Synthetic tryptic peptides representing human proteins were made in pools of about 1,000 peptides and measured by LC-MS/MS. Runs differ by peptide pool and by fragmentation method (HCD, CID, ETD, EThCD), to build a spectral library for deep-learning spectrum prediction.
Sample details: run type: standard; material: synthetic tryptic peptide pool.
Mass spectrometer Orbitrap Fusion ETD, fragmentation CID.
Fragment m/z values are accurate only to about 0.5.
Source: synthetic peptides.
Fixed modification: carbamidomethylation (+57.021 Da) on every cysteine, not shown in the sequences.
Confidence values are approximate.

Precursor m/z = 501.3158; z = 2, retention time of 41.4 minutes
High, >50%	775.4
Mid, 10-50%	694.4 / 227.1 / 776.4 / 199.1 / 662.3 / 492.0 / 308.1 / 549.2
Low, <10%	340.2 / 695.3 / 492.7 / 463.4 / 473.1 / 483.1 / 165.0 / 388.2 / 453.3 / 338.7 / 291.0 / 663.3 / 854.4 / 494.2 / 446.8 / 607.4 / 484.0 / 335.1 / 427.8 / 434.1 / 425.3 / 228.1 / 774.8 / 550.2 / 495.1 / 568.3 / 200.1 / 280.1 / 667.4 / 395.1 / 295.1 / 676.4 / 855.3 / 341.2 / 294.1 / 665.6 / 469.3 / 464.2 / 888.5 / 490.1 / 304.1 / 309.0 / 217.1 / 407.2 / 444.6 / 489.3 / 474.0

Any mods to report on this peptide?
No modification to report.

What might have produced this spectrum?
1. LILLDVSTK [secure, 99%]

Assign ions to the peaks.
* 199.1 = a_2
* 227.1 = b_2
* 335.1 = y_3
* 340.2 = b_3
* 388.2 = y_7(2+)
* 425.3 = a_4
* 434.1 = y_4
* 453.3 = b_4
* 492.0 = prec-H2O(2+)
* 549.2 = y_5
* 550.2 = y_5 M+1
* 662.3 = y_6
* 663.3 = y_6 M+1
* 775.4 = y_7
* 776.4 = y_7 M+1

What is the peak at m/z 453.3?
m/z 453.3 is b_4: the first 4 residues (LILL), charge 1+.